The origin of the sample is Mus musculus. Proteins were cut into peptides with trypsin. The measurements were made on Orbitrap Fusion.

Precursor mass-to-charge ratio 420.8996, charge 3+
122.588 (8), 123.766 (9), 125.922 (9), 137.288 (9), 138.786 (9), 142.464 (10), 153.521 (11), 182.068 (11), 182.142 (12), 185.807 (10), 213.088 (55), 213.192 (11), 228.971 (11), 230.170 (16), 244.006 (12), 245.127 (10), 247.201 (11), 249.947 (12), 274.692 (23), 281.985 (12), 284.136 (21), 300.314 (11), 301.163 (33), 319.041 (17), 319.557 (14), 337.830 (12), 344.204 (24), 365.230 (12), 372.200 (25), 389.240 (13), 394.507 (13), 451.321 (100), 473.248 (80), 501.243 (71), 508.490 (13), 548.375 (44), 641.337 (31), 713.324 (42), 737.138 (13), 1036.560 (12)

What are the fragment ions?
451.321 (y1), 548.375 (y2), 274.692 (y2^2), 301.163 (b3), 372.200 (b4), 501.243 (b5), 713.324 (b7), 284.136 (b3-NH3), 344.204 (a4), 473.248 (a5), 213.088 (int. PD)

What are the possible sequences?
1. SGRAEPDPK(+304.21), 0.99